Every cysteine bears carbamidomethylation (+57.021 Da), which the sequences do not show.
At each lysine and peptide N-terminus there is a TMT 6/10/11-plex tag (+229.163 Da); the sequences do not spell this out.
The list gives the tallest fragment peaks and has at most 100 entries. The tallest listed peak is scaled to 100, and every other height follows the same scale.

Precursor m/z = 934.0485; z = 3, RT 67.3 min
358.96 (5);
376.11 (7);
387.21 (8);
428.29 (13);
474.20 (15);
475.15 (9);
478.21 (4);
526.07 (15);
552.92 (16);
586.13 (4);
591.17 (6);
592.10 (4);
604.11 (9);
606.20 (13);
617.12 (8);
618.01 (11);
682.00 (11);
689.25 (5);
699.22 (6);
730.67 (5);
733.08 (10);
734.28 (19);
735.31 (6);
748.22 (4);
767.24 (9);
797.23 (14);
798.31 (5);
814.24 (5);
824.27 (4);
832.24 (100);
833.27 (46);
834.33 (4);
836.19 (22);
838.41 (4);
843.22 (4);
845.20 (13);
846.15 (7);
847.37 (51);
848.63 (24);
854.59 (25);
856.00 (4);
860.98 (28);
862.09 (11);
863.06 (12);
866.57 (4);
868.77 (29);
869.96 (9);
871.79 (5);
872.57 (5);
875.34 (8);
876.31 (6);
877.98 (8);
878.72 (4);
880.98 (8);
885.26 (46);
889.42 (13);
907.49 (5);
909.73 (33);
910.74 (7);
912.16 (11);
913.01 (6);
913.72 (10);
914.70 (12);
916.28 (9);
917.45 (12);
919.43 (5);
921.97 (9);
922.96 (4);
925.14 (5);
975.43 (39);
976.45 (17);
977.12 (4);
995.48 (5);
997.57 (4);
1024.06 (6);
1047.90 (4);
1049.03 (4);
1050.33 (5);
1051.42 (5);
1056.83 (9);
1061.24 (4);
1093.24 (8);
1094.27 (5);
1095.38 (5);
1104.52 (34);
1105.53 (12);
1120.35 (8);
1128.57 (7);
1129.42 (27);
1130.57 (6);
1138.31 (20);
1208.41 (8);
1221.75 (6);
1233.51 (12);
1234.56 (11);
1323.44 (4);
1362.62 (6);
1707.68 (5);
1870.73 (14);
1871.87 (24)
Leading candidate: TFQQIQEEEDDDYPGSYS(+79.97)PQD (near certain)
Molecular formula: C114[13C]4H168N26[15N]O50P
Precursor error: -1.4 ppm
Matched intensity: 45%
Backbone bonds with an ion: 15 of 20
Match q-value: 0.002
From protein: Regulation of nuclear pre-mRNA domain-containing protein 1B (RPRD1B, Q9NQG5)
Precursor neutral mass: 2799.124 Da
Peptide ends: one end was not made by the enzyme
Residues whose order the peaks leave open: T1-F2, P14-S16, P19-D21
Fragment assignments: y3 (358.96), b2 (478.21), y4 (526.07), b7++ (552.92), y5-H3PO4 (591.17), b3 (606.20), b9++ (682.00), y5 (689.25), b4 (734.28), b11++ (797.23), y8-H3PO4 (832.24), b12-H2O++ (845.20), b5 (847.37), b12++ (854.59), y8-H2O (912.16), y8-H2O isotope (913.01), b6 (975.43), b6 isotope (976.45), b16++ (1056.83), y9 (1093.24), y9 isotope (1094.27), b7 (1104.52), b7 isotope (1105.53), b17-H2O++ or b17-NH3++ (1129.42), b17++ (1138.31), y10 (1208.41), b8 (1233.51), b8 isotope (1234.56), y11 (1323.44), b9 (1362.62), b12 (1707.68), b13 (1870.73)

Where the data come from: The biological material was derived from Homo sapiens. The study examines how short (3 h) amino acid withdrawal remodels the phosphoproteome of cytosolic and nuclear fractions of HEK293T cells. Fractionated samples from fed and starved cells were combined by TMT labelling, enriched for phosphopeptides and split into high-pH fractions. Experimental condition: strain: HEK293T; material: cells; extract: phosphopeptide enrichment (Fe-NTA); fraction: 3. Digested with trypsin. Run on Orbitrap Fusion Lumos, fragmented with CID. Fragments were measured at unit resolution, so match them within 0.5 m/z.